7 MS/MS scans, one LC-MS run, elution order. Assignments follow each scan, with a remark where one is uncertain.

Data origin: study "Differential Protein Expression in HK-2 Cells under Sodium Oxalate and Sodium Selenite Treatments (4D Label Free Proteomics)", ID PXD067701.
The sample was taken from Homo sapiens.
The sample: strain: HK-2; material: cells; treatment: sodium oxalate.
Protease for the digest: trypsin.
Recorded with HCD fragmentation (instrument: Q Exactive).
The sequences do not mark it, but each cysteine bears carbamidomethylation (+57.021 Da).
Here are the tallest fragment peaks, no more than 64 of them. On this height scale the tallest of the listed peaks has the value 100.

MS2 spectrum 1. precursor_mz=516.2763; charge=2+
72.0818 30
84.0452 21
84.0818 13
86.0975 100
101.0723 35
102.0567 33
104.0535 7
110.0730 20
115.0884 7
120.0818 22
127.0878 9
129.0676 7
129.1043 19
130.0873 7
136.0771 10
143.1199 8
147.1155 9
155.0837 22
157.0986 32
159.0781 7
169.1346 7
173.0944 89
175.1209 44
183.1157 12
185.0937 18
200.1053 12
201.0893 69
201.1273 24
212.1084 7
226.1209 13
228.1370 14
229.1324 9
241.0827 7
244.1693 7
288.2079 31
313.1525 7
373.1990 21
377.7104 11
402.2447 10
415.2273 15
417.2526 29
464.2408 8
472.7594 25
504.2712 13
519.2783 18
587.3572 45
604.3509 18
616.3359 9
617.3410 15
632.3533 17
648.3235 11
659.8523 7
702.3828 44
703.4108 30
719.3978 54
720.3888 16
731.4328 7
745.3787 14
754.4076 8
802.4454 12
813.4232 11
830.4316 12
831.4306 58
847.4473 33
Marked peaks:
ion	m/z
y1	175.1209
y2	288.2079
y4	519.2783
y5	632.3533
y6	719.3978
y7	847.4473
y8++	472.7594
b2	185.0937
b3	313.1525
y7-NH3	830.4316
y7-H2O++	415.2273
y8-NH3++	464.2408
a2	157.0986
imm. Q-NH3	84.0452
imm. L/I	86.0975
imm. Q	101.0723
What it could be: {"SPQSLCALR": "99%"}
Elemental formula: C42H74N14O14S | Source protein: Alpha-2-macroglobulin (A2M, Q7SIH1)

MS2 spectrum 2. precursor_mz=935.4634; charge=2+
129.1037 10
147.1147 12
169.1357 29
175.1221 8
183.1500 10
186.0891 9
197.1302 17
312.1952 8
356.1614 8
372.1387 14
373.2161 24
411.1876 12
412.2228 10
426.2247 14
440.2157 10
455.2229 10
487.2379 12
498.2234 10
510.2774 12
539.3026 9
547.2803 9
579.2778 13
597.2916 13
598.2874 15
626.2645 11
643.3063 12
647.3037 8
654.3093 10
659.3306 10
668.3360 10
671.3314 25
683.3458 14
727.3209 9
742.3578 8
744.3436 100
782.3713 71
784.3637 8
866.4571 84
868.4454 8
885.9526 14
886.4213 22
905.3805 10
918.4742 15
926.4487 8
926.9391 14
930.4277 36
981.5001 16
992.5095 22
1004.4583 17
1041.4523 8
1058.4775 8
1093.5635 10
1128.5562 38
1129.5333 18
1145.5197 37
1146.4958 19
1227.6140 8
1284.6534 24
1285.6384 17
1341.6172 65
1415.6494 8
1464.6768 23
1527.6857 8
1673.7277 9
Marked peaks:
ion	m/z
y1	175.1221
y3	426.2247
y4	539.3026
y5	668.3360
y7	866.4571
y8	981.5001
y9	1128.5562
y10	1227.6140
y11	1284.6534
y12	1415.6494
b2	197.1302
b5	455.2229
b8	742.3578
b10	1004.4583
b7-NH3	626.2645
b15-H2O++	782.3713
a2	169.1357
precursor-H2O++	926.4487
precursor-NH3++	926.9391
int PSGN	356.1614
What it could be: {"VPSGNMGVFDPTEIHNR": "99%"}
Elemental formula: C80H124N24O26S | Source protein: Protein cornichon homolog 4 (CNIH4, Q9P003)

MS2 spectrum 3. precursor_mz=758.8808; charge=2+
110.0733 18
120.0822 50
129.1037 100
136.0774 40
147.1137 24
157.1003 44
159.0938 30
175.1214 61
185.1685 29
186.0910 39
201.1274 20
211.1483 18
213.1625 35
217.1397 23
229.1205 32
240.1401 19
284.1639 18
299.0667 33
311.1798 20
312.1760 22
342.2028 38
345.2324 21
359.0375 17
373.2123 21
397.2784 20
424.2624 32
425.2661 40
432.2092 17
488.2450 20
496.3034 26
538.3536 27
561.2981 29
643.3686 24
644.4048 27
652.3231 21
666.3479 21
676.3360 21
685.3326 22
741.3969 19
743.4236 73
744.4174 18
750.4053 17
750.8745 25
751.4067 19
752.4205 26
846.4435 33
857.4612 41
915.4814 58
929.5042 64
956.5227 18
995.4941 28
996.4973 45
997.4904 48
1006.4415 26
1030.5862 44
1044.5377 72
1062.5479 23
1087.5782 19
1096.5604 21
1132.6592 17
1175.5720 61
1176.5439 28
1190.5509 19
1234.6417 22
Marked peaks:
ion	m/z
y1	175.1214
y3	345.2324
y7	743.4236
y8	929.5042
y9	1044.5377
y10	1175.5720
y11++	652.3231
b2	157.1003
a2	129.1037
imm. W	159.0938
What it could be: {"GVGQMDWGNNLGLR": "90%"}
Elemental formula: C64H101N21O20S | Source protein: 182 kDa tankyrase-1-binding protein (TNKS1BP1, Q9C0C2)

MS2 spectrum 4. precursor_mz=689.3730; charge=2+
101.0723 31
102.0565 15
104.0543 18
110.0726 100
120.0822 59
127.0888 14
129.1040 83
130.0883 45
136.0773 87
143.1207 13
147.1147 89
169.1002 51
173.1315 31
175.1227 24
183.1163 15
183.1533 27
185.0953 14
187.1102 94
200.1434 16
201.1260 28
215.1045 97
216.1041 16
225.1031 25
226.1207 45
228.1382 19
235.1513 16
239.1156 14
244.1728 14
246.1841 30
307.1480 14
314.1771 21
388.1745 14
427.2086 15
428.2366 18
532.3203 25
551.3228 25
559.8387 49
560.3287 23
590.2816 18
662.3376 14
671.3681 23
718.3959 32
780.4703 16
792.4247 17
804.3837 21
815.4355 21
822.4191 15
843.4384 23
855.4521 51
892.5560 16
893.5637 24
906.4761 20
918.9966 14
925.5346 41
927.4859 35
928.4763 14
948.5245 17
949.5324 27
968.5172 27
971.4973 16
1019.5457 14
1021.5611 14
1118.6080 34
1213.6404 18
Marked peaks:
ion	m/z
y1	147.1147
y2	307.1480
y6	792.4247
y8	1019.5457
b2	201.1260
y1-H2O	129.1040
y1-NH3	130.0883
b2-H2O	183.1163
a2	173.1315
imm. Q	101.0723
imm. M	104.0543
What it could be: {"ISSALNLMQICK": "70%", "something unlisted": "30%"}

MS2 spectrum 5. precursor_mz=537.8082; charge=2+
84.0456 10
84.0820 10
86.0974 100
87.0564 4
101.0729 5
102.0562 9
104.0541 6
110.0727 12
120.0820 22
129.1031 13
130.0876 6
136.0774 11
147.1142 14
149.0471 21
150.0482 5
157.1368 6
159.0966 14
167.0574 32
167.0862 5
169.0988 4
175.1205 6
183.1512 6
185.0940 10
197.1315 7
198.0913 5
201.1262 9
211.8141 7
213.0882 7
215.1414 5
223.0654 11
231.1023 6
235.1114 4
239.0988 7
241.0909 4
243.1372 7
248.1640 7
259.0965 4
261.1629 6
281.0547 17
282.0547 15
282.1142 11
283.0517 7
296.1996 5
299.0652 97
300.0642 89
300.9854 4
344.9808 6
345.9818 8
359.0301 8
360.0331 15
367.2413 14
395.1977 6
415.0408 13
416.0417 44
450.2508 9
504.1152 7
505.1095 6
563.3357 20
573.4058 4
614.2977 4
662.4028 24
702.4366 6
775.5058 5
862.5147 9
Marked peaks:
ion	m/z
y1	175.1205
y4	450.2508
y5	563.3357
y6	662.4028
y8	862.5147
b2	213.0882
b3-H2O	282.1142
b4-H2O	395.1977
a2	185.0940
imm. L/I	86.0974
imm. F	120.0820
What it could be: {"DPSLVIAFGR": "80%", "something unlisted": "20%"}

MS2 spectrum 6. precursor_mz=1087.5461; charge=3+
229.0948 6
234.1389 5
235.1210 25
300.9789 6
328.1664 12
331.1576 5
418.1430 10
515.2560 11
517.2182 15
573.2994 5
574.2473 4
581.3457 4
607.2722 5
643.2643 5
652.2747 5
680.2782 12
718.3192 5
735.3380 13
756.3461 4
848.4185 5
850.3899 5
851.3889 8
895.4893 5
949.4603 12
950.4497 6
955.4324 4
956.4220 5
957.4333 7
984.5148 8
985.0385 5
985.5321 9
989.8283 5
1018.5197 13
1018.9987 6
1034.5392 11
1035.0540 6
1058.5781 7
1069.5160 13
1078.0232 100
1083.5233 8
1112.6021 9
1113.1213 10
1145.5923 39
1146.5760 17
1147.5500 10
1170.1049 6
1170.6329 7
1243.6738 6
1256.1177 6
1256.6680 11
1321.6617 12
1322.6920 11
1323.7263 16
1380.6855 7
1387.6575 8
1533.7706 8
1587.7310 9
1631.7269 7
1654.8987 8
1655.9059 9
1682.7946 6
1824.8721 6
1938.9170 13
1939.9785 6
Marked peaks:
ion	m/z
y4	607.2722
y5	735.3380
y6	848.4185
y7	949.4603
y9	1145.5923
y9++	573.2994
b3	418.1430
b4	517.2182
b5	680.2782
What it could be: {"CQEVYPELQITNVVEANQPVTIQNWCK": "90%"}
Elemental formula: C142H222N38O46S2 | Source protein: Amyloid-beta precursor protein (APP, P05067)

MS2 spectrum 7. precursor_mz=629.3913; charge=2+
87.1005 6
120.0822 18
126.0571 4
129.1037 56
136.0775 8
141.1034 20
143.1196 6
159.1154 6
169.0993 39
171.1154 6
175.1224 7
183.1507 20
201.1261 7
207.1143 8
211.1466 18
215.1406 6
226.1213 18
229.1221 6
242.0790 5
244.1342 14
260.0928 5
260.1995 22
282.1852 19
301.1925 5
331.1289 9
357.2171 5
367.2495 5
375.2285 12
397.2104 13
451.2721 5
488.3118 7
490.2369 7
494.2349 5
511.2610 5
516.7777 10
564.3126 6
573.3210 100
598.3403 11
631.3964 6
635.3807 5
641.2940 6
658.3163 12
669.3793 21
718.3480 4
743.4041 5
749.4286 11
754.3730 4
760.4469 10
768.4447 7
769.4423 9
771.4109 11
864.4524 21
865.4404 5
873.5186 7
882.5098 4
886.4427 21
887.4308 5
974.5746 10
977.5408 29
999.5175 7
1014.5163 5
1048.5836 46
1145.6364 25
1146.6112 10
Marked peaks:
ion	m/z
y1	175.1224
y5	631.3964
y6	760.4469
y7	873.5186
y8	974.5746
b2	171.1154
y6-NH3	743.4041
a2	143.1196
imm. F	120.0822
What it could be: {"GLITLEIVPFR": "80%", "something unlisted": "20%"}